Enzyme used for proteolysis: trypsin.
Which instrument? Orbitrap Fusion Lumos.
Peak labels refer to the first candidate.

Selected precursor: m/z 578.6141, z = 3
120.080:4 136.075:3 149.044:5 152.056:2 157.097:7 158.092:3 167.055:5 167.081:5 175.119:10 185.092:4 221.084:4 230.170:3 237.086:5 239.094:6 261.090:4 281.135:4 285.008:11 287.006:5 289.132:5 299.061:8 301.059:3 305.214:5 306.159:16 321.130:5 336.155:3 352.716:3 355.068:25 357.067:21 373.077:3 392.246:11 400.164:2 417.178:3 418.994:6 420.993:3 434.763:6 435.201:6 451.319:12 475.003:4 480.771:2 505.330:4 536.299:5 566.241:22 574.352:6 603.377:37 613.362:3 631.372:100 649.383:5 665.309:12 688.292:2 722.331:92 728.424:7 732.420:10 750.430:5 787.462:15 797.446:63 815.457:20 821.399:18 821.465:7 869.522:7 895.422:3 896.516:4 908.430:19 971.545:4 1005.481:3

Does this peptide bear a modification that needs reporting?
Yes - a TMTpro tag on the N-terminus and phosphorylation on S3.

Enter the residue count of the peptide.
Peptide length = 13 residues.

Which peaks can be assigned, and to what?
- 175.119: y1 +R
- 306.159: y2 +M
- 435.201: y3 +E
- 566.241: y4 +M
- 665.309: y5 +V
- 722.331: y6 +G
- 821.399: y7 +V
- 908.430: y8 +S
- 1005.481: y9 +P
- 392.246: b1 +[TMTpro]-S
- 505.330: b2 +I
- 158.092: y1-NH3
- 289.132: y2-NH3
- 574.352: b3-H3PO4
- 631.372: b4-H3PO4
- 728.424: b5-H3PO4
- 815.457: b6-H3PO4
- 895.422: b6-H2O
- 971.545: b8-H3PO4
- 157.097: internal VG
- 167.081: internal PS-H2O
- 185.092: internal PS
- 261.090: internal ME
- 417.178: internal GVME
- 305.214: whole tag

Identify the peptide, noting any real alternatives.
[TMTpro]-SIS[Phospho]GPSVGVMEMR, probability 0.99

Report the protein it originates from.
Nucleoporin NUP35 (Nup35, Q8R4R6), residues 53 to 65.

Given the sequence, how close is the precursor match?
From the calculated m/z, 578.6144, an error of -0.5 ppm follows.

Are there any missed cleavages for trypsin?
Zero.